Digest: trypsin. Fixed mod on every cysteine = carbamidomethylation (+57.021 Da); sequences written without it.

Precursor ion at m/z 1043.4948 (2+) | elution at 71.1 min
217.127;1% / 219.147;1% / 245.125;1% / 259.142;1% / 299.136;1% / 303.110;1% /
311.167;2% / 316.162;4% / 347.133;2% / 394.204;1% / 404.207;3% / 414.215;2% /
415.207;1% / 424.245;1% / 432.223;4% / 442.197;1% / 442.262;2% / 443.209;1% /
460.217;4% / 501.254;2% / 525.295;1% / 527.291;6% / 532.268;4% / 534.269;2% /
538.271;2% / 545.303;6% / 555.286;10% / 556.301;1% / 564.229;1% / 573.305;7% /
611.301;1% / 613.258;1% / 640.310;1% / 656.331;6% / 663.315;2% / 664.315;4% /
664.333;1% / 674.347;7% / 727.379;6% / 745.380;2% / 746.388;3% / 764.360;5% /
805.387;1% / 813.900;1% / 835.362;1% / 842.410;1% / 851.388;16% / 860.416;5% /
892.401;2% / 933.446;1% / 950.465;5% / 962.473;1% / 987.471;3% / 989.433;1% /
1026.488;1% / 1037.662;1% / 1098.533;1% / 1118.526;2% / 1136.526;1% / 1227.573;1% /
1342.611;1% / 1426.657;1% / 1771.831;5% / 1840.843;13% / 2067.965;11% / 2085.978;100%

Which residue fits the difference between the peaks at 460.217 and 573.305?
Delta = 113.088; match: leucine or isoleucine (L/I) (residue mass 113.084).

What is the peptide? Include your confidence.
LMAGSITADEFVSTMQDAAK (confidence 0.99)

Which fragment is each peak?
y4 (404.207), a5 (432.223), b5 (460.217), y5 (532.268), b6-H2O (555.286), b6 (573.305), b7-H2O (656.331), y6 (663.315), b7 (674.347), b8-H2O (727.379), b8 (745.380), y7 (764.360), y15-NH3 2+ (805.387), y15 2+ (813.900), b9-H2O (842.410), y8 (851.388), b9 (860.416), y9-NH3 (933.446), y9 (950.465), b11-H2O (1118.526), b11 (1136.526), parent (2085.978)

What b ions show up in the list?
b5, b6, b7, b8, b9 and b11.